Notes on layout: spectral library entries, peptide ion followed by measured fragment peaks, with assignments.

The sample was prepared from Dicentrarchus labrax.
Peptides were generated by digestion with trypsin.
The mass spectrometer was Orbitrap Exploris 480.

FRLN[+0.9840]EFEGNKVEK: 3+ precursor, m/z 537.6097
m/z=120.081 | rel=100 | label=imm F;
m/z=129.102 | rel=79 | label=y(1)-H2O;
m/z=661.332 | rel=63 | label=b(5);
m/z=147.113 | rel=34 | label=y(1);
m/z=674.385 | rel=32 | label=y(6);
m/z=185.165 | rel=29;
m/z=213.160 | rel=27;
m/z=808.398 | rel=27 | label=b(6);
m/z=136.076 | rel=26;
m/z=532.286 | rel=26 | label=b(4);
m/z=130.086 | rel=24 | label=y(1)-NH3;
m/z=762.396 | rel=20;
m/z=634.335 | rel=18;
m/z=175.119 | rel=18;
m/z=803.430 | rel=18 | label=y(7);
m/z=237.135 | rel=17;
m/z=226.119 | rel=17;
m/z=861.463 | rel=16;
m/z=564.325 | rel=12;
m/z=528.278 | rel=11;
m/z=310.177 | rel=11;
m/z=228.135 | rel=11;
m/z=937.446 | rel=11 | label=b(7);
m/z=862.454 | rel=10;
m/z=701.396 | rel=10;
m/z=337.695 | rel=9 | label=y(6)++;
m/z=785.420 | rel=9 | label=y(7)-H2O;
m/z=300.064 | rel=9;
m/z=258.146 | rel=9 | label=y(2)-H2O;
m/z=797.465 | rel=9;
m/z=299.062 | rel=9;
m/z=531.941 | rel=9 | label=precursor-NH3+++;
m/z=143.118 | rel=8;
m/z=393.208 | rel=8 | label=y(7)-H2O++;
m/z=772.422 | rel=8;
m/z=698.399 | rel=8;
m/z=351.197 | rel=8;
m/z=439.209 | rel=8;
m/z=390.705 | rel=8;
m/z=288.204 | rel=8;
m/z=780.402 | rel=7 | label=a(6);
m/z=375.226 | rel=7 | label=y(3);
m/z=633.341 | rel=7 | label=a(5);
m/z=187.107 | rel=7;
m/z=1108.514 | rel=7 | label=b(9);
m/z=169.097 | rel=7;
m/z=284.124 | rel=7;
m/z=381.699 | rel=6;
m/z=399.237 | rel=6 | label=int GNKV;
m/z=494.747 | rel=6;
m/z=879.443 | rel=6;
m/z=724.358 | rel=6 | label=b(12)-NH3++;
m/z=386.715 | rel=6;
m/z=751.386 | rel=6;
m/z=199.181 | rel=6;
m/z=659.322 | rel=6;
m/z=528.771 | rel=6;
m/z=506.280 | rel=6;
m/z=668.342 | rel=6 | label=b(11)++;
m/z=733.364 | rel=6;
m/z=657.344 | rel=6;
m/z=756.358 | rel=6;
m/z=945.377 | rel=6;
m/z=786.378 | rel=6
Probability: 95%

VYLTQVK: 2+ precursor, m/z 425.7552
m/z=173.128 | rel=100;
m/z=648.313 | rel=51;
m/z=136.076 | rel=26 | label=imm Y;
m/z=517.273 | rel=26;
m/z=201.123 | rel=21;
m/z=235.144 | rel=21 | label=a(2);
m/z=588.371 | rel=19 | label=y(5);
m/z=175.119 | rel=15;
m/z=600.383 | rel=13;
m/z=751.434 | rel=11 | label=y(6);
m/z=713.467 | rel=10;
m/z=475.287 | rel=8 | label=y(4);
m/z=129.102 | rel=8 | label=y(1)-H2O;
m/z=223.155 | rel=7;
m/z=147.113 | rel=7 | label=y(1);
m/z=263.138 | rel=6 | label=b(2);
m/z=251.151 | rel=6;
m/z=251.121 | rel=5;
m/z=120.080 | rel=5;
m/z=381.703 | rel=4;
m/z=128.107 | rel=4;
m/z=294.181 | rel=4;
m/z=367.708 | rel=4 | label=y(6)-NH3++;
m/z=325.192 | rel=3;
m/z=343.200 | rel=3 | label=int LTQ;
m/z=231.114 | rel=3;
m/z=460.252 | rel=3;
m/z=290.148 | rel=3;
m/z=155.118 | rel=3;
m/z=246.182 | rel=3 | label=y(2);
m/z=273.119 | rel=3;
m/z=230.114 | rel=3;
m/z=246.091 | rel=2;
m/z=183.113 | rel=2;
m/z=130.086 | rel=2 | label=y(1)-NH3;
m/z=374.239 | rel=2 | label=y(3);
m/z=472.324 | rel=2;
m/z=158.092 | rel=2;
m/z=631.295 | rel=2;
m/z=324.664 | rel=2;
m/z=479.243 | rel=2;
m/z=500.246 | rel=2;
m/z=357.215 | rel=2 | label=y(3)-NH3;
m/z=570.360 | rel=2 | label=y(5)-H2O;
m/z=203.122 | rel=2;
m/z=367.208 | rel=2;
m/z=277.154 | rel=2;
m/z=478.744 | rel=2;
m/z=303.178 | rel=1;
m/z=329.180 | rel=1 | label=int TQV;
m/z=361.197 | rel=1;
m/z=279.115 | rel=1;
m/z=632.289 | rel=1;
m/z=583.345 | rel=1;
m/z=360.694 | rel=1;
m/z=249.158 | rel=1;
m/z=276.638 | rel=1;
m/z=748.392 | rel=1;
m/z=183.150 | rel=1;
m/z=552.783 | rel=1;
m/z=242.151 | rel=1;
m/z=341.707 | rel=1;
m/z=356.230 | rel=1 | label=y(3)-H2O;
m/z=195.089 | rel=1
Probability: 99%

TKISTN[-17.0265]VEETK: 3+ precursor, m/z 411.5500
m/z=129.102 | rel=100 | label=y(1)-H2O;
m/z=359.192 | rel=60 | label=y(3)-H2O;
m/z=248.160 | rel=49 | label=y(2);
m/z=147.113 | rel=41 | label=y(1);
m/z=488.234 | rel=39 | label=y(4)-H2O;
m/z=230.150 | rel=35 | label=b(2);
m/z=506.246 | rel=28 | label=y(4);
m/z=350.205 | rel=27;
m/z=377.203 | rel=26 | label=y(3);
m/z=130.086 | rel=22 | label=y(1)-NH3;
m/z=120.081 | rel=19;
m/z=560.762 | rel=17;
m/z=212.140 | rel=13 | label=b(2)-H2O;
m/z=702.331 | rel=13 | label=y(6);
m/z=343.234 | rel=13 | label=b(3);
m/z=605.317 | rel=12 | label=y(5);
m/z=270.145 | rel=12;
m/z=598.358 | rel=10;
m/z=201.123 | rel=10 | label=int IS;
m/z=890.410 | rel=9 | label=y(8);
m/z=513.303 | rel=9 | label=b(5)-H2O;
m/z=332.195 | rel=9;
m/z=169.097 | rel=9;
m/z=341.202 | rel=9;
m/z=430.269 | rel=8 | label=b(4);
m/z=325.225 | rel=8 | label=b(3)-H2O;
m/z=141.102 | rel=7;
m/z=803.381 | rel=6 | label=y(7);
m/z=569.294 | rel=6;
m/z=610.322 | rel=6 | label=b(6)-H2O;
m/z=257.155 | rel=5 | label=b(5)-H2O++;
m/z=675.348 | rel=5;
m/z=474.267 | rel=5;
m/z=175.119 | rel=5;
m/z=531.313 | rel=5 | label=b(5);
m/z=470.247 | rel=5;
m/z=185.129 | rel=5;
m/z=727.401 | rel=5 | label=b(7);
m/z=684.323 | rel=5 | label=y(6)-H2O;
m/z=157.134 | rel=5;
m/z=546.299 | rel=4;
m/z=305.667 | rel=4 | label=b(6)-H2O++;
m/z=243.158 | rel=4;
m/z=125.071 | rel=4;
m/z=173.129 | rel=4 | label=int IS-CO;
m/z=495.294 | rel=4;
m/z=189.087 | rel=3 | label=int ST;
m/z=229.120 | rel=3 | label=int VE;
m/z=213.086 | rel=3;
m/z=321.155 | rel=3;
m/z=152.071 | rel=3;
m/z=384.272 | rel=3;
m/z=216.097 | rel=3;
m/z=171.113 | rel=3;
m/z=195.112 | rel=3;
m/z=186.123 | rel=3;
m/z=171.077 | rel=3 | label=int ST-H2O;
m/z=357.173 | rel=3;
m/z=587.326 | rel=3;
m/z=636.350 | rel=3;
m/z=197.164 | rel=3;
m/z=241.082 | rel=3;
m/z=532.752 | rel=3;
m/z=566.298 | rel=3 | label=y(10)++
Probability: 90%

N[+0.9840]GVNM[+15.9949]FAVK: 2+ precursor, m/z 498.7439
m/z=120.081 | rel=100 | label=imm F;
m/z=129.102 | rel=94 | label=y(1)-H2O;
m/z=725.366 | rel=65 | label=y(6);
m/z=147.113 | rel=56 | label=y(1);
m/z=226.119 | rel=42;
m/z=136.076 | rel=41;
m/z=661.369 | rel=41 | label=y(6)-CH4SO;
m/z=157.133 | rel=41;
m/z=130.086 | rel=33 | label=y(1)-NH3;
m/z=494.239 | rel=26;
m/z=175.119 | rel=25;
m/z=173.129 | rel=22;
m/z=173.055 | rel=21 | label=b(2);
m/z=464.287 | rel=20 | label=y(4);
m/z=371.156 | rel=18;
m/z=246.181 | rel=17 | label=y(2);
m/z=244.130 | rel=16 | label=a(3);
m/z=655.751 | rel=16;
m/z=145.061 | rel=15 | label=a(2);
m/z=607.324 | rel=14;
m/z=480.186 | rel=14;
m/z=611.328 | rel=13 | label=y(5);
m/z=881.457 | rel=12 | label=y(8);
m/z=177.102 | rel=12;
m/z=317.218 | rel=11 | label=y(3);
m/z=708.339 | rel=11 | label=y(6)-NH3;
m/z=127.050 | rel=10;
m/z=580.250 | rel=10;
m/z=444.193 | rel=10;
m/z=213.087 | rel=9;
m/z=133.043 | rel=9;
m/z=262.087 | rel=9;
m/z=481.245 | rel=9;
m/z=227.100 | rel=9;
m/z=185.128 | rel=9;
m/z=640.750 | rel=9;
m/z=409.153 | rel=8 | label=int NM[+15.9949]F;
m/z=379.673 | rel=8;
m/z=201.125 | rel=8;
m/z=244.166 | rel=8;
m/z=547.323 | rel=8 | label=y(5)-CH4SO;
m/z=187.144 | rel=8;
m/z=458.193 | rel=8;
m/z=169.134 | rel=7;
m/z=493.211 | rel=7;
m/z=197.129 | rel=7;
m/z=172.072 | rel=7;
m/z=475.201 | rel=7;
m/z=761.416 | rel=7;
m/z=130.065 | rel=7;
m/z=644.336 | rel=7;
m/z=760.425 | rel=6;
m/z=185.166 | rel=6;
m/z=272.125 | rel=6 | label=b(3);
m/z=824.436 | rel=6 | label=y(7);
m/z=509.214 | rel=6;
m/z=218.060 | rel=6;
m/z=579.263 | rel=6;
m/z=157.098 | rel=6;
m/z=155.082 | rel=6;
m/z=183.149 | rel=6;
m/z=145.098 | rel=6;
m/z=571.321 | rel=6;
m/z=158.093 | rel=6
Probability: 99%